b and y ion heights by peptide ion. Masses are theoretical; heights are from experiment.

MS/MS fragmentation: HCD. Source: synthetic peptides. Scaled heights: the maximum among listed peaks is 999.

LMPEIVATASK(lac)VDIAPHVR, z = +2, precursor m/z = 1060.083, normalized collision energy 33
175.119	159	y1
245.132	122	b2
274.187	69	y2
471.227	161	b4
508.299	726	y4
579.336	427	y5
584.311	94	b5
683.378	94	y12(2+)
683.380	94	b6
692.420	541	y6
807.447	353	y7
889.494	36	y16(2+)
906.516	352	y8
938.020	77	y17(2+)
1106.632	223	y9
1193.664	770	y10
1264.701	676	y11
1365.749	901	y12
1436.786	999	y13
1535.854	608	y14
1648.938	90	y15
1875.033	114	y17

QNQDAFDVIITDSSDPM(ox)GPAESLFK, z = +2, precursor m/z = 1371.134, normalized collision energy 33
294.181	133	y2
494.297	137	y4
791.430	127	y7
848.451	290	y8
1092.539	999	y10
1381.630	160	y13
1496.657	146	y14
1597.705	229	y15
1710.789	147	y16

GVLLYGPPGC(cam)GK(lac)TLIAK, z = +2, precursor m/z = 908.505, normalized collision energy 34
147.113	224	y1
157.097	137	b2
218.150	194	y2
270.181	999	b3
331.234	82	y3
383.265	161	b4
545.366	99	y5
635.845	615	y12(2+)
802.503	88	y7
1019.555	46	y9
1270.682	878	y12

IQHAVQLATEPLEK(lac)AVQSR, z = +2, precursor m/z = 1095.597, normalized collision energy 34
175.119	430	y1
242.150	185	b2
262.151	117	y2
379.209	779	b3
390.210	168	y3
450.246	979	b4
489.278	120	y4
549.314	717	b5
550.309	188	y9(2+)
560.315	215	y5
677.373	378	b6
760.431	194	y6
790.457	276	b7
861.494	148	b8
962.542	177	b9
1091.584	135	b10
1099.611	999	y9
1228.653	317	y10
1329.701	728	y11
1400.738	999	y12
1513.822	553	y13
1641.881	549	y14
1740.949	472	y15
1811.986	247	y16

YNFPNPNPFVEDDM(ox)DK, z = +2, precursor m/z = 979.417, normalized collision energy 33
147.113	285	y1
278.114	999	b2
409.175	84	y3
425.182	219	b3
524.202	136	y4
556.234	74	y9(2+)
768.272	149	y6
867.340	146	y7
1111.461	294	y9
1322.557	180	y11

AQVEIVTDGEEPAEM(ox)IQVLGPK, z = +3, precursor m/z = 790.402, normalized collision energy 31
147.113	114	y1
200.103	455	b2
244.166	75	y2
299.171	180	b3
428.214	178	b4
451.262	70	y8(2+)
513.340	133	y5
515.784	51	y9(2+)
541.298	999	b5
599.829	286	y11(2+)
640.366	152	b6
641.398	136	y6
754.482	123	y7
901.518	207	y8
913.463	11	b9
1030.560	102	y9
1042.505	20	b10
1101.597	8	y10
1171.548	7	b11
1198.650	74	y11

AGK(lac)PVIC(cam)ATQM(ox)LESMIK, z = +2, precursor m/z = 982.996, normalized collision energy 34
129.066	41	b2
147.113	91	y1
260.197	80	y2
329.182	999	b3
391.237	44	y3
426.235	80	b4
478.269	179	y4
525.303	150	b5
607.312	94	y5
638.387	61	b6
720.396	90	y6
867.431	93	y7
995.490	41	y8
1096.538	128	y9
1167.575	191	y10

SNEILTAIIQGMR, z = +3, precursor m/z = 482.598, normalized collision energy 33
175.119	306	y1
202.082	159	b2
246.123	30	y4(2+)
302.665	81	y5(2+)
306.159	35	y2
331.125	288	b3
363.181	511	y3
444.209	140	b4
491.239	999	y4
557.293	59	b5
604.324	955	y5
658.341	40	b6
717.408	182	y6
729.378	72	b7
788.445	195	y7
842.462	34	b8
889.492	112	y8